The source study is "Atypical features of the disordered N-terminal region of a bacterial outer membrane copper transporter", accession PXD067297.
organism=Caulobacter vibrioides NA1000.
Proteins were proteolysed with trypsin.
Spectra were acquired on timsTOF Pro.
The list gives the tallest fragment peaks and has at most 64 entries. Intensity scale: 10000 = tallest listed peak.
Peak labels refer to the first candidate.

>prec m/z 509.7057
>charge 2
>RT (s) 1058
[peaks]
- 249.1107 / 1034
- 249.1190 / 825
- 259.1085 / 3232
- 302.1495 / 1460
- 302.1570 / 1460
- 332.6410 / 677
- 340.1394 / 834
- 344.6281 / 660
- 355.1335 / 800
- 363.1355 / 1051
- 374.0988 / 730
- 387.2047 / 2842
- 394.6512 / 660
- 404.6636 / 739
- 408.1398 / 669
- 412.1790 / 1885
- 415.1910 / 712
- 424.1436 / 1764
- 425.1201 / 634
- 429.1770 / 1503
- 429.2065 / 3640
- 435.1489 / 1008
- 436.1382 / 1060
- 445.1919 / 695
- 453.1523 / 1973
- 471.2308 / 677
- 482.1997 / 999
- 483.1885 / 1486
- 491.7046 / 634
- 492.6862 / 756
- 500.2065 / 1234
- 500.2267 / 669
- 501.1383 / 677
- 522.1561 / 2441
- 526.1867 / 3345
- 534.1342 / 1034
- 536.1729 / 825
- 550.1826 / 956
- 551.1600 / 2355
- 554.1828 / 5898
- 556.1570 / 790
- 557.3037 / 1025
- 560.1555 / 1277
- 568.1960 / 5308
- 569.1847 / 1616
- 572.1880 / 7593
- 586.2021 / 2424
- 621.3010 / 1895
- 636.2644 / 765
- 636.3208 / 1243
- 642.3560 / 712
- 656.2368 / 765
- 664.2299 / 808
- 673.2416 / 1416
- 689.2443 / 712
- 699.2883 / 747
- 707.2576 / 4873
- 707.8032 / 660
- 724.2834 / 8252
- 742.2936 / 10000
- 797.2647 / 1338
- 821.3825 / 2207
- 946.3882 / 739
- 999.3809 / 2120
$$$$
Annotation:
m/z 586.20: y(5)
m/z 742.29: y(7)
m/z 445.19: y(8)^2+
m/z 572.19: b(5)
m/z 429.21: y(4)-H2O
m/z 568.20: y(5)-H2O
m/z 569.18: y(5)-NH3
m/z 724.28: y(7)-H2O
m/z 363.14: y(7)-NH3^2+
m/z 259.11: b(2)-H2O
m/z 415.19: b(4)-H2O
m/z 554.18: b(5)-H2O
m/z 797.26: b(7)-H2O
m/z 249.12: a(2)
Best match: EFGVDENGK with an aluminium ion in place of three protons (+23.958 Da); the site is not settled [90%]
Taxon: Caulobacter vibrioides